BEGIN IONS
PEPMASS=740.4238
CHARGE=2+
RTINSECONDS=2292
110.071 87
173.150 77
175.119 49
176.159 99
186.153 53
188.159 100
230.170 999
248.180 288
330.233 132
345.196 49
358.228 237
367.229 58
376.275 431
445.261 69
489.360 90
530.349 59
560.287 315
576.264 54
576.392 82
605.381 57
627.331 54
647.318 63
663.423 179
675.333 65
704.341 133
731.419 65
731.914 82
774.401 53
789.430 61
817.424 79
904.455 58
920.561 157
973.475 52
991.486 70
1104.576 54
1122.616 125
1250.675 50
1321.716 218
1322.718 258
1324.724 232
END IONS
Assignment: [+229.1629]-QSDSGISSIK[+229.1629] [secure, 99%]
Modified residues: a TMT 6/10/11-plex tag on the N-terminus and a TMT 6/10/11-plex tag on K10 | Formula: C57[13C]8H112N14[15N]2O22 | Explained intensity: 64% | Observed mass: 1478.833 Da
Interpreted peaks: y1 (376.28); y2 (489.36); y3 (576.39); y4 (663.42); y7 (920.56); y9 (1122.62); b1 (358.23); b2 (445.26); b3 (560.29); b4 (647.32); b5 (704.34); b6 (817.42); b7 (904.46); b8 (991.49); b9 (1104.58); b8-H2O (973.48); a1 (330.23); a6 (789.43); p-H2O++ (731.42); p-NH3++ (731.91); cleaved tag (230.17)
Further peaks fit a co-eluting peptide: [+229.1629]-DC[+57.0215]AVVVTQK[+229.1629] (2+), giving b3 (576.26); y3 (605.38); b4 (675.33); b5 (774.40)

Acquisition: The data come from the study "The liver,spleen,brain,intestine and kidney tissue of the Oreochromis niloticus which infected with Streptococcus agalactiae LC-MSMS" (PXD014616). Sample species: Oreochromis niloticus niloticus. Cleavage enzyme: trypsin. Which instrument and fragmentation? Q Exactive and HCD.